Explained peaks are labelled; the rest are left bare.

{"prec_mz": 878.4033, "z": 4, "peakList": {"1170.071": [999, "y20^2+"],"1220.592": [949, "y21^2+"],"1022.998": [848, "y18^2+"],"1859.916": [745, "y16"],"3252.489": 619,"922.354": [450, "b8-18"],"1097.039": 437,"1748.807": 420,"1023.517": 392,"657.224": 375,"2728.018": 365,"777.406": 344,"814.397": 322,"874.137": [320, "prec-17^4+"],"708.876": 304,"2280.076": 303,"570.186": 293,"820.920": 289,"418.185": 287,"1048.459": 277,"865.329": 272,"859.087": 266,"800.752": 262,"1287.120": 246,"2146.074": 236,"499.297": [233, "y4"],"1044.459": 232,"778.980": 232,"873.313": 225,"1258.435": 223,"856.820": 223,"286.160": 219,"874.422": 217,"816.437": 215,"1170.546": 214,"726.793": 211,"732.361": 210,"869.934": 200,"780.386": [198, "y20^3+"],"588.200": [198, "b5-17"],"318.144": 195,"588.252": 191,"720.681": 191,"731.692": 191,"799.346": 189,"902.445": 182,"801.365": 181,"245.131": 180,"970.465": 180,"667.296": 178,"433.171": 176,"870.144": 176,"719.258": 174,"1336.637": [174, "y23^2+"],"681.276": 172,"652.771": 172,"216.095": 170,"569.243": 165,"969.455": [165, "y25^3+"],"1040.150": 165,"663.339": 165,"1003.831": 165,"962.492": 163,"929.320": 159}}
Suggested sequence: QMDETSFTMTFFGQGYSHGTC(cam)VEKNKPNIR - 90%
Formula: C151H228N42O49S3
Calculated monoisotopic mass: 3509.5802 Da
Precursor mass error: +1.1 ppm
Bonds covered: 7 of 29
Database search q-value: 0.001
From protein: Saccharopine dehydrogenase-like oxidoreductase (Sccpdh, Q8R127)
Residues: 330-359
Neutral mass: 3509.584 Da
Order taken from the database: Q1-T5, S6-F7, T8-M9, G13-Q14, G15-K26, P27-R30

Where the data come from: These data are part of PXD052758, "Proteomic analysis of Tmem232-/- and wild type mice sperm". Species sampled: Mus musculus. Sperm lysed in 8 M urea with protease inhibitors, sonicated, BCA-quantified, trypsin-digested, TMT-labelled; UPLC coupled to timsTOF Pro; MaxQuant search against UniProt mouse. Conditions of this sample: material: sperm from caudal epididymis; time: 8 weeks old; multiplexed genotypes: Tmem232 knockout and wild type. Proteins were proteolysed with trypsin. Note that the instrument was timsTOF Pro. Fragment peaks have been charge-reduced to 1+ wherever their charge could be determined.